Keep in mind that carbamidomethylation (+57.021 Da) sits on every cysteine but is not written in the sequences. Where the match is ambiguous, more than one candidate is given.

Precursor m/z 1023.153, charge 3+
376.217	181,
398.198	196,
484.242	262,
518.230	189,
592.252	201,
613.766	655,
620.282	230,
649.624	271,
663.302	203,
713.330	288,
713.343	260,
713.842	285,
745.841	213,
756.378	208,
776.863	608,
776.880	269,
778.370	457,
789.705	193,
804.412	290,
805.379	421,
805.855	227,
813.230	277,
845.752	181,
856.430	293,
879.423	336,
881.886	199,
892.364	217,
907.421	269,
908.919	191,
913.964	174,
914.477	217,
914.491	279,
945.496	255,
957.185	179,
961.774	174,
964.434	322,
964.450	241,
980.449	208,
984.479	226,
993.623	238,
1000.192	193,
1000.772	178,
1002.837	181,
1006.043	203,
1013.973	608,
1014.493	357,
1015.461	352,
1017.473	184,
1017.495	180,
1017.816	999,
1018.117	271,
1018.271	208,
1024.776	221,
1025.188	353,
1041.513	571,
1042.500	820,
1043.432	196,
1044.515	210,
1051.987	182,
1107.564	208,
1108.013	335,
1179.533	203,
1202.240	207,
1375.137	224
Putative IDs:
1. HNMKPEECTVVVQGFGNVGQYTCLTAK, very likely
Chemical formula: C131H207N37O42S3
Calculated monoisotopic mass: 3066.4361 Da
Matched intensity: 32%
Backbone bonds with an ion: 10 of 26
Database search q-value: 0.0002
From protein: Glutamate dehydrogenase (NEF87_004432, A0ABY6HZ48)
Residues the ladder does not order: H1-V10, V12-Q13, F15-G16, Y21-L24, T25-K27
Peaks accounted for: b19++ at 1042.50 | b10++ at 613.77 | b13++ at 776.86 | b18++ at 1013.97 | y9+ at 1041.51 | b14++ at 805.38 | y7+ at 856.43 | b16++ at 907.42 | internal-KPEE at 484.24 | b17++ at 964.45 | y8+ at 984.48 | b24++ at 1375.14 | b11++ at 663.30 | b21-NH3++ at 1179.53 | p-NH3+++ at 1017.47

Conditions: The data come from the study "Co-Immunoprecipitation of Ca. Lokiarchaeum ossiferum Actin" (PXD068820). The sample derives from Candidatus Lokiarchaeum ossiferum. Proteins were digested with trypsin. The instrument used was timsTOF HT.